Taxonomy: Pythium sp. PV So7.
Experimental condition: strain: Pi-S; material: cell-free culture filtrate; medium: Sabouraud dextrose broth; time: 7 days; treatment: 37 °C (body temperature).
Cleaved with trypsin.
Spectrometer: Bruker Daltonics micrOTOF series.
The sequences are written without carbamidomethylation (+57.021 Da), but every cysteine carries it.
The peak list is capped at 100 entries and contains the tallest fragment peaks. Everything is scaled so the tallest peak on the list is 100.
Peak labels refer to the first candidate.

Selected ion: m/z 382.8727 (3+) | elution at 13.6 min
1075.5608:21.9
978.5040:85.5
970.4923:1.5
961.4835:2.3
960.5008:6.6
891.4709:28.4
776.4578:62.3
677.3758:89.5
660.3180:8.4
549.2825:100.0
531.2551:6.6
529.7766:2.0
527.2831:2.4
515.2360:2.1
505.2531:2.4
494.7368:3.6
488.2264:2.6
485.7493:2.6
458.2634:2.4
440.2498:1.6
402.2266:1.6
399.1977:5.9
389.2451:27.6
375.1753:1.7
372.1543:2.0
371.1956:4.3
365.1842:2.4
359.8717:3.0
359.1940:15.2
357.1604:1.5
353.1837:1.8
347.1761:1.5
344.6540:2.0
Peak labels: y4 (549.2825); y5 (677.3758); y8 (978.5040); y7 (891.4709); y3 (389.2451); y9 (1075.5608); y8-18 (960.5008); internal PSDVK (527.2831); y8-17 (961.4835)
Best hit: APSDVKCTLR
Estimated probability: 99%
Monoisotopic mass: 1145.5863 Da
Mass error: +8.7 ppm
Matched intensity: 72%
Protein: phosphoethanolamine N-methyltransferase (P43SY_008052, A0AAD5LRS7)
Observed mass: 1145.596 Da
Termini: one end was not made by the enzyme
Residues the ladder does not order: D4-V5, T8-R10